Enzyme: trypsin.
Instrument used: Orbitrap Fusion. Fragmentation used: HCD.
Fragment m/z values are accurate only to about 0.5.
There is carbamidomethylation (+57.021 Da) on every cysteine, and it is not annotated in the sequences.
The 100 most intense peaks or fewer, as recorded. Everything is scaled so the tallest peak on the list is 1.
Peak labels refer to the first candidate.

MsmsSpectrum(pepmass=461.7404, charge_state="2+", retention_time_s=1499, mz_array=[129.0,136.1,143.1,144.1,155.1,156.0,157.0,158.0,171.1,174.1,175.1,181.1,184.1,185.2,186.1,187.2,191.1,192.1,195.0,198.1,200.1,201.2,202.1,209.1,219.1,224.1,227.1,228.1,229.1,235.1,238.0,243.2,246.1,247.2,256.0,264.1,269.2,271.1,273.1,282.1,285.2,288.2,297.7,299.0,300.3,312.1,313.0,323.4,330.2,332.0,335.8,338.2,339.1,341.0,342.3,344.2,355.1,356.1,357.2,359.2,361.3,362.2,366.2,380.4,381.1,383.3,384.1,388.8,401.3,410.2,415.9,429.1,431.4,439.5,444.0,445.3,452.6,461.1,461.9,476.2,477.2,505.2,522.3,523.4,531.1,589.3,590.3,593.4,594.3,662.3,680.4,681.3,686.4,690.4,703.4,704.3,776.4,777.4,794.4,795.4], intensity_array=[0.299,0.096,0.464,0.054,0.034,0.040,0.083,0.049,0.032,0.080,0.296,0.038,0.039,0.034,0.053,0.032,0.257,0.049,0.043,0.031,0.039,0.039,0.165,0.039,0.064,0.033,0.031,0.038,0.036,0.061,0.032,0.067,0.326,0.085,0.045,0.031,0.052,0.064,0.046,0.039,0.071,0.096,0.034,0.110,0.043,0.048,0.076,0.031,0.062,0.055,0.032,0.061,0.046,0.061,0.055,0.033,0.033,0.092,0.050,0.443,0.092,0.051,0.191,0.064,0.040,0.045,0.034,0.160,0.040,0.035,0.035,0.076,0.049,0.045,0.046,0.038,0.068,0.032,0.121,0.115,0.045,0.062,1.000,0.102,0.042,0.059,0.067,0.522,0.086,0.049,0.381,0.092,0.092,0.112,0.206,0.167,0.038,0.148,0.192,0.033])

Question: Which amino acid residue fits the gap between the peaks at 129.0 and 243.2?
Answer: gap=114.2; residue=asparagine (N); residue mass=114.0

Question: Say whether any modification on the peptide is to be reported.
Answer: No, there is none to report.

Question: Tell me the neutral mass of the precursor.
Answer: 921.466 Da, found by subtracting 1.00728 from the m/z and multiplying the difference by 2.

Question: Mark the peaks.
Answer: 175.1 y1 | 288.2 y2 | 359.2 y3 | 522.3 y4 | 593.4 y5 | 680.4 y6 | 794.4 y7 | 129.0 b2 | 243.2 b3 | 330.2 b4 | 157.0 y1-18 | 271.1 y2-17 | 505.2 y4-17 | 662.3 y6-18 | 388.8 y7-18^2 | 312.1 b4-18 | 136.1 Imm-Y | 523.4 y4 isotope | 594.3 y5 isotope | 681.3 y6 isotope | 795.4 y7 isotope

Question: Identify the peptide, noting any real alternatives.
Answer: GANSAYALR, probability 99%

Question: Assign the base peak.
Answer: mz=522.3; ion=y4; description=the last 4 residues (YALR), charge 1+

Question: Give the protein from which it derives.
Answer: J domain-containing protein (HKX05_09000, A0A7Y7QSZ3, Sphingomonas sanguinis), residues 147 to 155; it is shared, with other genes numbering 3.

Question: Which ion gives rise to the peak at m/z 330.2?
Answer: The peak at m/z 330.2 is the ion b4, which here means the first 4 residues (GANS), charge 1+.